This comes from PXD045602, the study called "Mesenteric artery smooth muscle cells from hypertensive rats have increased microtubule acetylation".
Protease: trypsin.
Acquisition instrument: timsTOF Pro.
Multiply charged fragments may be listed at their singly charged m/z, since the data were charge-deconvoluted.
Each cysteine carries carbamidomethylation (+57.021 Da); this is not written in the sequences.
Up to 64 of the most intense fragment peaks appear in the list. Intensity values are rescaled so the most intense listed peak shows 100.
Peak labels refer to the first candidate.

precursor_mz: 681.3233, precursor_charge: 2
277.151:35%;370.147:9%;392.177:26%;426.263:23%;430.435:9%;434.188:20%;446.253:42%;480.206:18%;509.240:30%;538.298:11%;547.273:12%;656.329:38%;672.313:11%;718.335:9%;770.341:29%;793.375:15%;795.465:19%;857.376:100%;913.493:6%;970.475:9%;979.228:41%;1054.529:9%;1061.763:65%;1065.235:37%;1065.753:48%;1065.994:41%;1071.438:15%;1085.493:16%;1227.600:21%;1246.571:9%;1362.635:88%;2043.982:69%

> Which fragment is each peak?
m/z 509.240: y4
m/z 770.341: y6 +FN
m/z 857.376: y7 +S
m/z 970.475: y8 +L
m/z 1085.493: y9 +D
m/z 277.151: b2 +YL
m/z 392.177: b3 +D
m/z 793.375: y7-CH4SO
m/z 672.313: p-H2O^2

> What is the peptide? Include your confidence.
#1 YLDLSFNQM[+15.9949]SK 0.99

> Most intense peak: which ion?
That peak, m/z 857.376, is y7: the last 7 residues (SFNQMSK), charge 1+.

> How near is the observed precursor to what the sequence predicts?
Computed m/z 681.3239, giving -0.9 ppm error.

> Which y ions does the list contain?
y4, y6, y7, y8 and y9.